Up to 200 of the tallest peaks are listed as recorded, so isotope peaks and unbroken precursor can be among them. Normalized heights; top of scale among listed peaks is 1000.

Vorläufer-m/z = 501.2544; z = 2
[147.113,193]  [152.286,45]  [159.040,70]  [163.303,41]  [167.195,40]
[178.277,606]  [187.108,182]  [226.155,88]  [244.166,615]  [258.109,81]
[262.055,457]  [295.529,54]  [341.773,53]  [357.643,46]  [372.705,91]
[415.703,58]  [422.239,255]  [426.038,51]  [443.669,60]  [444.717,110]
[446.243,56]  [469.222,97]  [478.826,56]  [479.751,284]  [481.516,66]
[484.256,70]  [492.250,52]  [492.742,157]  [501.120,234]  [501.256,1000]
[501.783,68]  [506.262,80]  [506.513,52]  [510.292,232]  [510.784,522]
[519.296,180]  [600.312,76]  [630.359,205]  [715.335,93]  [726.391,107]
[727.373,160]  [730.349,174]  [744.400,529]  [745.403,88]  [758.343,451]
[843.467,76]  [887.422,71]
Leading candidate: (+43.01)-DVNTREPK
ID confidence: probable, 85%
Formula: C40H68N14O16 | Calculated mass: 1000.4938 Da | Intensity explained: 52% | Precursor neutral mass: 1000.494 Da | Order not fixed by the main ion series: T4-E6
Peaks accounted for:
| m/z | ion |
|---|---|
| 147.113 | y1 |
| 244.166 | y2 |
| 630.359 | y5 |
| 744.400 | y6 |
| 372.705 | y6^2+ |
| 843.467 | y7 |
| 422.239 | y7^2+ |
| 159.040 | b1 |
| 258.109 | b2 |
| 758.343 | b6 |
| 226.155 | y2-18 |
| 726.391 | y6-18 |
| 727.373 | y6-17 |
| 730.349 | a6 |
| 492.250 | precursor-18^2+ |
| 492.742 | precursor-17^2+ |
| 501.256 | precursor^2+ |
| 745.403 | y6 M+1 |

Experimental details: The study's record names Homo sapiens and Mus musculus. Recorded for this sample: genotype: JMJD5 wild type. The proteins had been digested by trypsin. Acquired on Orbitrap Fusion Lumos with HCD.